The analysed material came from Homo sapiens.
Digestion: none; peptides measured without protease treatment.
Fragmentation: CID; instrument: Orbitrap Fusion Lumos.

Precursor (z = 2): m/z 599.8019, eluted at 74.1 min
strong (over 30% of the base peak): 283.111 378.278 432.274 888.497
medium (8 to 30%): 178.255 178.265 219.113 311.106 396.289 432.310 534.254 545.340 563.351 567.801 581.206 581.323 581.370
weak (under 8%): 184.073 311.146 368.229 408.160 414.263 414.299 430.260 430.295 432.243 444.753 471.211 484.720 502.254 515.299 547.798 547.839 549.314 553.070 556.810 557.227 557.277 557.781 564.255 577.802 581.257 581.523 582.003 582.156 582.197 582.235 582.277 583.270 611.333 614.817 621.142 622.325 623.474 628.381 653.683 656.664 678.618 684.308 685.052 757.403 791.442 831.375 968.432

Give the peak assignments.
368.229 y3 +HVL
515.299 y4 +F
628.381 y5 +I
791.442 y6 +Y
888.497 y7 +P
444.753 y7++
311.106 b2 +M[Oxidation]Y
408.160 b3 +P
684.308 b5 +YI
831.375 b6 +F
968.432 b7 +H
484.720 b7++
534.254 b8++ +V
283.111 a2
567.801 p-CH4SO++
757.403 int PYIFHV

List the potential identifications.
M[Oxidation]YPYIFHVL
Estimated confidence: 0.99

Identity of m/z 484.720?
For m/z 484.720, the assignment is b7++: the first 7 residues (MYPYIFH), charge 2+.